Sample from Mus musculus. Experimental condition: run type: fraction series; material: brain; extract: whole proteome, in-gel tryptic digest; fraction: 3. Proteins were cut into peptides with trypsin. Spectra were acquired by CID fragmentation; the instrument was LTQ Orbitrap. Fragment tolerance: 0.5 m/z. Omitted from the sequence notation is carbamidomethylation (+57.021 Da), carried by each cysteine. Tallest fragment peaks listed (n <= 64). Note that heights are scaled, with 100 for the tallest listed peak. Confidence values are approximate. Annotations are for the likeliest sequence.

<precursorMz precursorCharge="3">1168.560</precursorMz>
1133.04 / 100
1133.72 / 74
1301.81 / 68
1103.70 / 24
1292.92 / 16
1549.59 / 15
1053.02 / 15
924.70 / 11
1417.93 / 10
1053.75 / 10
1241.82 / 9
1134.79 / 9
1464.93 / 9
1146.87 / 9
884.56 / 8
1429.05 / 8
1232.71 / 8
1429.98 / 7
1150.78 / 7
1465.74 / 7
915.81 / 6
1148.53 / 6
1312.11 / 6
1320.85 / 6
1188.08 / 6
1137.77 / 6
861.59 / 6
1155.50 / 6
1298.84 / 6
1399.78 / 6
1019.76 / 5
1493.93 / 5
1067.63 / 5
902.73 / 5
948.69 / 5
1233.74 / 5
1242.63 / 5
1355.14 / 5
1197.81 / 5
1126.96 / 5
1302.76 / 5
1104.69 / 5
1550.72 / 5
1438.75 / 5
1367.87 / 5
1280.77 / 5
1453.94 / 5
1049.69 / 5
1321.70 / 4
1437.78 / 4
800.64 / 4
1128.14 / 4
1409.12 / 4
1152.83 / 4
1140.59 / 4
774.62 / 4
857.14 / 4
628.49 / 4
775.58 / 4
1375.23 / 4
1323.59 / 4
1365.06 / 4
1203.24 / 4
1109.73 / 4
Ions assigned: 1053.02 [y(19) 2+] | 1103.70 [y(20) 2+] | 1301.81 [y(24) 2+] | 1417.93 [y(26) 2+] | 1298.84 [b(13)] | 1399.78 [b(14)] | 1549.59 [b(29) 2+] | 1292.92 [y(24)-H2O 2+ or y(24)-NH3 2+]
Rank 1: VTEAVVATMPEGLTPD[Methyl]LVQEACESELNEATGTK - 15%; or VTEAVVATMPEGLTPDLVQE[Methyl]ACESELNEATGTK - 15%
Precursor neutral mass: 3502.658 Da